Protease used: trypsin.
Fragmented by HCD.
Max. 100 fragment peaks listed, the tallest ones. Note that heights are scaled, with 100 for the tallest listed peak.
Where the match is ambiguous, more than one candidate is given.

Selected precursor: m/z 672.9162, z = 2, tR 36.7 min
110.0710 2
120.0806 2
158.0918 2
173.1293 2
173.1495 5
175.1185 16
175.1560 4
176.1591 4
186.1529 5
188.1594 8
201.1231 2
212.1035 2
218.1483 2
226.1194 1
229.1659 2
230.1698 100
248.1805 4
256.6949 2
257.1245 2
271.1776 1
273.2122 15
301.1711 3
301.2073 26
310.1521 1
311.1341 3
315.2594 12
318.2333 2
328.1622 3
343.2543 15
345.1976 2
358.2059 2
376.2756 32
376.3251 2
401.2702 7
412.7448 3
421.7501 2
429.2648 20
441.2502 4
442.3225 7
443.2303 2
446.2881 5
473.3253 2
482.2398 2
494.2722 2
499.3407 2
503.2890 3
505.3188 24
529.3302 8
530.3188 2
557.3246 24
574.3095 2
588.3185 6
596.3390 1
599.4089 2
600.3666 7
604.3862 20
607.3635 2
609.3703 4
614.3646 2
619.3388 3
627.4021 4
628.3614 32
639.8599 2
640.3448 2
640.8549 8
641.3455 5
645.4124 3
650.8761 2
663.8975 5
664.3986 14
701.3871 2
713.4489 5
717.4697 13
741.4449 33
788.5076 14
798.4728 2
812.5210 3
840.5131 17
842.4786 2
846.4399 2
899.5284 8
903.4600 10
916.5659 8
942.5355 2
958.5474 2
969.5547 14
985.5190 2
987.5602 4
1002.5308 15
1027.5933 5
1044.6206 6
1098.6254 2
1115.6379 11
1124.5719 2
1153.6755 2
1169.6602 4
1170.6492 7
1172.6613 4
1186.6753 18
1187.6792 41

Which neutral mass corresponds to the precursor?
The expression (m/z − 1.00728) × 2 evaluates to 1343.818 Da.

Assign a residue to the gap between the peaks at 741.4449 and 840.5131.
The gap equals 99.0682 and corresponds to valine (V), which has a residue mass of 99.0684.

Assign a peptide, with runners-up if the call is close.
{"(+229.16)-AQQALVQ(+0.98)K(+229.16)": "99%"}

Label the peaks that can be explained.
tag ion 230.1698
int. QQ 257.1245
a1 273.2122
b1 301.2073
int. QQA 328.1622
y1 376.2756
a2 401.2702
b2 429.2648
y2 505.3188
a3 529.3302
b3 557.3246
a4 600.3666
y3 604.3862
b4 628.3614
precursor-NH3^2 664.3986
a5 713.4489
y4 717.4697
b5 741.4449
y5 788.5076
a6 812.5210
b6 840.5131
y6 916.5659
b7 969.5547
y7-NH3 1027.5933
y7 1044.6206

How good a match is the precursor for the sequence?
The m/z should be 672.9162 in theory, so the error is 0.0 ppm.